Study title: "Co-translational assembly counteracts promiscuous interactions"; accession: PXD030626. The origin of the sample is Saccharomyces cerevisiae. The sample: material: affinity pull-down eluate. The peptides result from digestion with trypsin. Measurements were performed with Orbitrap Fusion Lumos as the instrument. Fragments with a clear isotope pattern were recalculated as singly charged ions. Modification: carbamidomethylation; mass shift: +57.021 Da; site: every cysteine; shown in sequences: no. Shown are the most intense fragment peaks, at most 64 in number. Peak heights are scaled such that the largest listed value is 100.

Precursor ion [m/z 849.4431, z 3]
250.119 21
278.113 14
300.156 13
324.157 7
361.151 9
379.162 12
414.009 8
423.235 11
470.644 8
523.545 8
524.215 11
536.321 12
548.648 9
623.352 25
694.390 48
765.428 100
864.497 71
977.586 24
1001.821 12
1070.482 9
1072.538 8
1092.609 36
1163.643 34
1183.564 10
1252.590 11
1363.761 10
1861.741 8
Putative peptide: NYTYLATENISLADLVAASIFTR
Confidence in the match: 99%
PTMs: none | Molecular formula: C115H180N28O37 | Theoretical neutral mass: 2545.3064 Da | Precursor error: +0.4 ppm | Cleavages seen: 13 of 22 | Taxon: Saccharomyces cerevisiae
Assignments:
250.119 21 a2
278.113 14 b2
300.156 13 internal LAD
324.157 7 ?
361.151 9 b3-H2O
379.162 12 b3
414.009 8 ?
423.235 11 y3
470.644 8 ?
523.545 8 ?
524.215 11 b4-H2O
536.321 12 y4
548.648 9 ?
623.352 25 y5
694.390 48 y6
765.428 100 y7
864.497 71 y8
977.586 24 y9
1001.821 12 ?
1070.482 9 b9
1072.538 8 ?
1092.609 36 y10
1163.643 34 y11
1183.564 10 b10
1252.590 11 b11-H2O
1363.761 10 y13
1861.741 8 ?